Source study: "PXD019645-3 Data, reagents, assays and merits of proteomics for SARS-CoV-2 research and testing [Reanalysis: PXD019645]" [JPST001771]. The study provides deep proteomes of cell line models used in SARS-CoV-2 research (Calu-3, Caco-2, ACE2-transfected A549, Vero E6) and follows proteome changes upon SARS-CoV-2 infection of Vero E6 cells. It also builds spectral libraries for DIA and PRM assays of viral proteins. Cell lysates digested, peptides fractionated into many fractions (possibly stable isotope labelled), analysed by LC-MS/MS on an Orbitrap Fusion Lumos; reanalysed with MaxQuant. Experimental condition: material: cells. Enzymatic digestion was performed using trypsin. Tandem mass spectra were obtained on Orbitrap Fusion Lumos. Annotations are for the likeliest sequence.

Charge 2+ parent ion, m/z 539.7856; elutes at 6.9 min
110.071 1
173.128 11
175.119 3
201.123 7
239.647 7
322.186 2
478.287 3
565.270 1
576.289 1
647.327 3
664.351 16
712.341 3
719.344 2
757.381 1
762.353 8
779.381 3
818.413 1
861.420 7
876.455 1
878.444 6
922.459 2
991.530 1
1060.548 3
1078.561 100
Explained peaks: y1+ 175.119; y2+ 322.186; y3+ 478.287; y5+ 664.351; y6+ 779.381; y7+ 878.444; y8+ 991.530; b2+ 201.123; b7+ 757.381; y4-NH3+ 576.289; y5-NH3+ 647.327; y6-NH3+ 762.353; y7-NH3+ 861.420; a2+ 173.128; precursor+ 1078.561
Likeliest peptide: SLVDADRFR
Confidence: near certain
Formula: C46H75N15O15; Share of listed intensity explained: 89%; Observed mass: 1077.557 Da